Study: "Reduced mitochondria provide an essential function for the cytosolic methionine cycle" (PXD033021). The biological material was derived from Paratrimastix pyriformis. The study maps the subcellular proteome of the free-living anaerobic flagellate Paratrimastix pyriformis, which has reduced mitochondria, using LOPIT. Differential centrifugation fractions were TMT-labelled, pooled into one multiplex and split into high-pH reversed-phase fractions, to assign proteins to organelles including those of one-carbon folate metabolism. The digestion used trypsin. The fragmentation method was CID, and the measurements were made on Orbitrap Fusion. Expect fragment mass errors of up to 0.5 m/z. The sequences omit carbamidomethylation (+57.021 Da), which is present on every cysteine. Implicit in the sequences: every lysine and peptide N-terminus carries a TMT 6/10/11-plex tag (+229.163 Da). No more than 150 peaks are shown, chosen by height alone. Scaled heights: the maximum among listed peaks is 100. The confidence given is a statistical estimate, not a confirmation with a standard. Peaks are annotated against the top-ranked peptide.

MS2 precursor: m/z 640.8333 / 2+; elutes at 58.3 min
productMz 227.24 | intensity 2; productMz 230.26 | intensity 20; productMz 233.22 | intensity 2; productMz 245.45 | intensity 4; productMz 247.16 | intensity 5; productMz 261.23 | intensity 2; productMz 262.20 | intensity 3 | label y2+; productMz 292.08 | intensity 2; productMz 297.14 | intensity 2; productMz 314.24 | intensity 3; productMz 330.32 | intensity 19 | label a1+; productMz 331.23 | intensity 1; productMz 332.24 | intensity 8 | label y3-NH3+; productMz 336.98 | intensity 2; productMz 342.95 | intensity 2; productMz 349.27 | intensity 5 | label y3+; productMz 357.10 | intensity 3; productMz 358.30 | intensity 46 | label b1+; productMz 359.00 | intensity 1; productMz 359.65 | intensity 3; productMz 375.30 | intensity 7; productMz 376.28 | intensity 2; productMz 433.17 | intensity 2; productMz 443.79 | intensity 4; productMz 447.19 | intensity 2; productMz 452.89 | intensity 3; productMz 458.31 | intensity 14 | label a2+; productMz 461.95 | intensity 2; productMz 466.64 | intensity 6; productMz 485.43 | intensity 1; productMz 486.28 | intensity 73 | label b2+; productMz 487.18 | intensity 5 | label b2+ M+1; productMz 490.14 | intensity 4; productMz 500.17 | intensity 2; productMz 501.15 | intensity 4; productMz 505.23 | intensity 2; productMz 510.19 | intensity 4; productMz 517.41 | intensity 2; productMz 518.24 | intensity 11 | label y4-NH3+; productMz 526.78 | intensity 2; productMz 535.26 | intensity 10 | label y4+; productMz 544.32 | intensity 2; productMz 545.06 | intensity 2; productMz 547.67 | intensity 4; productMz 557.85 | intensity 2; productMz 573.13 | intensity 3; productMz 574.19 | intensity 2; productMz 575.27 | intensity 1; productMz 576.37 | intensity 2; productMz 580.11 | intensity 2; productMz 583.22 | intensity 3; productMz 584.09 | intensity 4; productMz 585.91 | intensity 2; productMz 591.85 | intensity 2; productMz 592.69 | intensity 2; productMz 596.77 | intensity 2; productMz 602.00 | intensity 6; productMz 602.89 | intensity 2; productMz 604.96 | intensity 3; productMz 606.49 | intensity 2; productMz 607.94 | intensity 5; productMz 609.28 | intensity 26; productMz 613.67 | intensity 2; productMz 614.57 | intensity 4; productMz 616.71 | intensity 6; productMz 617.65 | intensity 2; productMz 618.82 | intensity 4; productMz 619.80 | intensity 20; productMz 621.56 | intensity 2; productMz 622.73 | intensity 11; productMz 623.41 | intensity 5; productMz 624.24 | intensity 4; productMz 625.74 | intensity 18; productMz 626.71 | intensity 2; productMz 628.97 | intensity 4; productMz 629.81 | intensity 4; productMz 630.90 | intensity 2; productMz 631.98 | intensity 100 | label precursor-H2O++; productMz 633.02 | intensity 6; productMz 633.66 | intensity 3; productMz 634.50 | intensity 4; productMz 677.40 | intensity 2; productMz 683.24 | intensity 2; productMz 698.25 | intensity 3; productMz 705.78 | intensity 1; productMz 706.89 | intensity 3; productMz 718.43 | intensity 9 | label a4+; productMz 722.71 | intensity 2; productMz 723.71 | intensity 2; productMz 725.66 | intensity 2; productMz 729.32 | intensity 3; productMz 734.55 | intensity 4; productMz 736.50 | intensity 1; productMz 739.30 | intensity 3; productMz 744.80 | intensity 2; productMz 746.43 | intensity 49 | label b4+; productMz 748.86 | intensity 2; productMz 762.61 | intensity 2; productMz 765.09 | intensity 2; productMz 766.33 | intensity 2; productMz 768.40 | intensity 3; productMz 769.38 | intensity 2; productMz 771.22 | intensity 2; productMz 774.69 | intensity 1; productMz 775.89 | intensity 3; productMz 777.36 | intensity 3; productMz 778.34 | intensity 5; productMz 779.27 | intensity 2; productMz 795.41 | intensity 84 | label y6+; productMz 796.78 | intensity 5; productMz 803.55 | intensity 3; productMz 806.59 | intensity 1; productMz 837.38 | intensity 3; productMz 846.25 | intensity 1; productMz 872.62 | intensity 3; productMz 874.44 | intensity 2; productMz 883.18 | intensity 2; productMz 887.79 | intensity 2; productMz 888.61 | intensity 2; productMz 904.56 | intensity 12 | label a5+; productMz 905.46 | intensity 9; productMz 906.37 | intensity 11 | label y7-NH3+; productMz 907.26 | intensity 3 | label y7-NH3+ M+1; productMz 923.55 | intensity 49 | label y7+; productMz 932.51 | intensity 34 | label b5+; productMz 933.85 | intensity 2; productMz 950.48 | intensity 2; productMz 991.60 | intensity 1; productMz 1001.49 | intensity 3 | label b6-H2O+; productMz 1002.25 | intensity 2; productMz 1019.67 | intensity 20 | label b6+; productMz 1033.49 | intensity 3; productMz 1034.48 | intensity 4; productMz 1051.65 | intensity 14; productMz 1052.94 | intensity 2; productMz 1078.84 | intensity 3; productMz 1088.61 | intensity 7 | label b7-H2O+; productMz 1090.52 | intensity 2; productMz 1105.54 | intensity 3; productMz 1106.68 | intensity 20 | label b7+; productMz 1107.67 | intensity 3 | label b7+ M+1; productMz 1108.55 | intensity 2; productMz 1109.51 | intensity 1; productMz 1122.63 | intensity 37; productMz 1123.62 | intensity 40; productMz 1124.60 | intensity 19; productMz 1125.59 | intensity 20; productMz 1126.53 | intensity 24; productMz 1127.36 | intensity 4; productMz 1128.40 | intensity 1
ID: QQPYWSSR (99%)
PTMs: only the fixed ones; Molecular formula: C55[13C]4H86N15[15N]O16; Intensity explained: 52%; Species: Paratrimastix pyriformis; Neutral mass: 1279.652 Da; Residues the ladder does not order: P3-Y4